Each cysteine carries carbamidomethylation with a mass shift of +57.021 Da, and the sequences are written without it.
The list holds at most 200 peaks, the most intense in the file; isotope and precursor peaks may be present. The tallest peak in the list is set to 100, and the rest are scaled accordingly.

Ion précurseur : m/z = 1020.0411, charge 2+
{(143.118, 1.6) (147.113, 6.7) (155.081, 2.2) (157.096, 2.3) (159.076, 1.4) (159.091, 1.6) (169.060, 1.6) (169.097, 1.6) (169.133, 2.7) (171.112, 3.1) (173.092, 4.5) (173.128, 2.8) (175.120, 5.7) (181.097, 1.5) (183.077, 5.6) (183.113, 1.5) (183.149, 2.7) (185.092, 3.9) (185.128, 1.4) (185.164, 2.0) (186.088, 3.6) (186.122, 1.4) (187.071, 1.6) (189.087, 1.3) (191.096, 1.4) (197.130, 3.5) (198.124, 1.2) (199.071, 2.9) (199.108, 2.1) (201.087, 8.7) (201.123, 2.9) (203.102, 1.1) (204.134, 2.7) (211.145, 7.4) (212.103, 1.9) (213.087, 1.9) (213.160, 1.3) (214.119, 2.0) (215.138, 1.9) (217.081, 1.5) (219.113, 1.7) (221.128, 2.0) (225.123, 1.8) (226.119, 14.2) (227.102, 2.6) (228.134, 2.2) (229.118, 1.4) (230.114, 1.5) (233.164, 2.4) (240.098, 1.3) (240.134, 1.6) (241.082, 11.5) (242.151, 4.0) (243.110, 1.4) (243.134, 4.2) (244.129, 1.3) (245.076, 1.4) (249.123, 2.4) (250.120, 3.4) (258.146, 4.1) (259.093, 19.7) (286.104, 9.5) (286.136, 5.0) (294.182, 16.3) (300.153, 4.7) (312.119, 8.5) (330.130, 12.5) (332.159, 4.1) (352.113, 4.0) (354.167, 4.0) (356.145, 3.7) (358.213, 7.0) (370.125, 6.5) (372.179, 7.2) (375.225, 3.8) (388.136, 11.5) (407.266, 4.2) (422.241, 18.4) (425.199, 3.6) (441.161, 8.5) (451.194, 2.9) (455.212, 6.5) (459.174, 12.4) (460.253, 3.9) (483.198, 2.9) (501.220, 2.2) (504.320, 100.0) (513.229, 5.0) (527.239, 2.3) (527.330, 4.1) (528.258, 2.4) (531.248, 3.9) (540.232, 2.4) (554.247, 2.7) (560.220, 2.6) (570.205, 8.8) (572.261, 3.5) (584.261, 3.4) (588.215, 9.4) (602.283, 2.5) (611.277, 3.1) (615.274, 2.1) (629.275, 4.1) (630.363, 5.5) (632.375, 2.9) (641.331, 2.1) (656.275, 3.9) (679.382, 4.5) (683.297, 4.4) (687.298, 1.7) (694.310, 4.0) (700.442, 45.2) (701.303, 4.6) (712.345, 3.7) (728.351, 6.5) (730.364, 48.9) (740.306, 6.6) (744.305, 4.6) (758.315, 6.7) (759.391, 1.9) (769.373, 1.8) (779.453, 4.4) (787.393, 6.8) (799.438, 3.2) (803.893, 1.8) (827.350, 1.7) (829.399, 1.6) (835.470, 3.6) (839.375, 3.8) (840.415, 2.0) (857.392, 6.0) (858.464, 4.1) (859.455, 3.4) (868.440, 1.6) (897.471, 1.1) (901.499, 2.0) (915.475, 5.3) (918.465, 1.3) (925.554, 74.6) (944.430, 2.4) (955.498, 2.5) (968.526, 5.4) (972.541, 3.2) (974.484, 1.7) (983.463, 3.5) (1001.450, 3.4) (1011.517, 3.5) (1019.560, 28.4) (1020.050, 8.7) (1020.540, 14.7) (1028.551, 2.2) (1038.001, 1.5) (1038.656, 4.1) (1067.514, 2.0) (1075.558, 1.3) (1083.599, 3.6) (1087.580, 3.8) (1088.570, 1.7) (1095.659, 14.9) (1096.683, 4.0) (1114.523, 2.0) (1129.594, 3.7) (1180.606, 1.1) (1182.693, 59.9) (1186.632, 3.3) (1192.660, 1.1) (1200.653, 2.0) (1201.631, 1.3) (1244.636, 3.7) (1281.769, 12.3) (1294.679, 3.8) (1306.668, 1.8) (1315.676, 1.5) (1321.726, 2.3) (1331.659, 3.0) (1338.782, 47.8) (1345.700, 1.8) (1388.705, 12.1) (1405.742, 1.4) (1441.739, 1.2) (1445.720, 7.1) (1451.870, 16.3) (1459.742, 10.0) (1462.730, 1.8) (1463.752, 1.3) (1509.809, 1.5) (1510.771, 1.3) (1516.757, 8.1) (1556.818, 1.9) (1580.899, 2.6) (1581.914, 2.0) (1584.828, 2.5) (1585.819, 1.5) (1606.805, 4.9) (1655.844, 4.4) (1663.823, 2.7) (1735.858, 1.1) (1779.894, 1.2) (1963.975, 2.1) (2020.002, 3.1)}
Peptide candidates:
1) EAEEELGVSGLPQPVPLFK, probability 0.99
Modifications: none | Precursor error: +2.6 ppm | Share of listed intensity explained: 57% | Bonds covered: 15 of 18 | Source protein: Nudix hydrolase YfcD (yfcD, A0ABY3ZB22) | Taxon: Streptomyces rimosus | Precursor neutral mass: 2038.068 Da
Peak assignments: y4 504.320, y8 925.554, y11 1182.693, y13 1338.782, y6 700.442, int EE 259.093, int PQPV 422.241, y2 294.182, y14 1451.870, y10 1095.659, int PQ 226.119, b3 330.130, b4 459.174, y12 1281.769, int EEE 388.136, int EE-H2O 241.082, b5 588.215, b5-H2O 570.205, b2 201.087, b4-H2O 441.161, b3-H2O 312.119, int LP 211.145, int EEL 372.179, int PLF 358.213, b7 758.315, y1 147.113, b7-H2O 740.306, int EEE-H2O 370.125, b8 857.392, b2-H2O 183.077, b6 701.303, a2 173.092, b6-H2O 683.297, y3 407.266, int EL 243.134, int SGL 258.146, int EEL-H2O 354.167, b8-H2O 839.375, int PV 197.130, b10 1001.450, int LG 171.112, y12-H2O(2+) 632.375, int PV-CO 169.133, int LP-CO 183.149, y15 1580.899, a5 560.220, b9 944.430, int GV 157.096, int EEEL 501.220, y15 iso1 1581.914, b11 1114.523, int EL-CO 215.138, int EL-H2O 225.123, a8 829.399, int SGL-H2O 240.134, int LG-CO 143.118, int GVS 244.129, int PQ-CO 198.124

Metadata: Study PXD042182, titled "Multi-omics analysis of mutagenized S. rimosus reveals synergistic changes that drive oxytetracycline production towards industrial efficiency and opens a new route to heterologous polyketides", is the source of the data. The sample derives from Streptomyces rimosus subsp. rimosus. Sample details: material: cells. Protein cleavage by trypsin. Note that the instrument was Q Exactive HF. Fragment peaks have been charge-reduced to 1+ wherever their charge could be determined.